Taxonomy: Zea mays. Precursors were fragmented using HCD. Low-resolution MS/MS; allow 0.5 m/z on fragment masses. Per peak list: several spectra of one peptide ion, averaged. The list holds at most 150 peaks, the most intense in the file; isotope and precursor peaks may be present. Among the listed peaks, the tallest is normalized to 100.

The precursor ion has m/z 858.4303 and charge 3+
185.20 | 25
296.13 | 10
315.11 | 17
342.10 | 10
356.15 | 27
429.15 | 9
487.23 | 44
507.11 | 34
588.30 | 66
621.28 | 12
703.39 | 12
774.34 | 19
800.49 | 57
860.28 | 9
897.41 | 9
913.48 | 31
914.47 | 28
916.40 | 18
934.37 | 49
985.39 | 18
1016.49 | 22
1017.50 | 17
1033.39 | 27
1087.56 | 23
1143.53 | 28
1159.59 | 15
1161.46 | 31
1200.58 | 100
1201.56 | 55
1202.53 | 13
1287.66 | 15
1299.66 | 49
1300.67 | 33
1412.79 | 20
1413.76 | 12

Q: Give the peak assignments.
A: 487.23 y4; 588.30 y5 +T; 800.49 y7 +LV; 913.48 y8 +L; 1143.53 y10 +DD; 1200.58 y11 +G; 1299.66 y12 +V; 1412.79 y13 +I; 507.11 b4; 934.37 b8; 1033.39 b9 +V; 1161.46 b10 +Q; 356.15 y3-NH3; 916.40 b8-H2O; 1201.56 y11 M+1; 1300.67 y12 M+1; 1413.76 y13 M+1

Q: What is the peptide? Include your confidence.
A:
* M[+15.9949]TEEIGEQVQIVGDDLLVTNPTR (near certain, 99%)